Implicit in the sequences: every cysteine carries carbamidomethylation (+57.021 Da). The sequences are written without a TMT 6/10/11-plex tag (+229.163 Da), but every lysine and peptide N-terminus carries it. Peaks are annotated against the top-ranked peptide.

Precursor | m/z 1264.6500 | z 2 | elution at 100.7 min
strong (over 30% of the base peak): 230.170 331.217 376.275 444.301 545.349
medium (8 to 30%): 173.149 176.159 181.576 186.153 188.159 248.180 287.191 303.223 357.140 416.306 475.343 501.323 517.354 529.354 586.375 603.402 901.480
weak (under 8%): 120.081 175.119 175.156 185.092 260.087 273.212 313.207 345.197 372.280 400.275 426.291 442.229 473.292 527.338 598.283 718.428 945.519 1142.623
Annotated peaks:
ion	m/z
y1	376.275
y2	475.343
y3	603.402
y4	718.428
b1	331.217
b2	444.301
b3	545.349
b7	901.480
b9	1142.623
y3-NH3	586.375
y7-CH4SO	945.519
b2-H2O	426.291
b3-H2O	527.338
a1	303.223
a2	416.306
a3	517.354
int(PS)	185.092
int(SGD)	260.087
int(PSGD)	357.140
int(PSGDLQ)	598.283
immonium F	120.081
intact tag	230.170
Plausible peptides:
1. TLTPSGDLQETFSGM(+15.99)DQVK (0.99)
Mods: oxidation on M15
Calculated monoisotopic mass: 2527.2882 Da
Precursor error: -1.1 ppm
Intensity explained: 78%
Bonds covered: 9 of 18
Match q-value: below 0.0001
Protein's organism: Mus musculus

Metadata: The material is from Mus musculus. Hippocampus lysis, trypsin digestion, TMT 10-plex labelling, pooling, C18 cleanup, sequential TiO2/Fe-NTA phosphoenrichment (flow-through for total proteome), high-pH reversed-phase fractionation; DDA on Orbitrap Eclipse with HCD MS2 or SPS MS3. Sample conditions: strain: C57BL/6J background; material: hippocampus; time: postnatal day 20; extract: total proteome (phospho-enrichment flow-through), high-pH reversed-phase fraction; tmt mix: 5 control and 5 Ndr1/2 double knockout hippocampi; fraction: high-pH fraction 4. The protease here was trypsin. Acquisition details: instrument Orbitrap Eclipse, fragmentation HCD.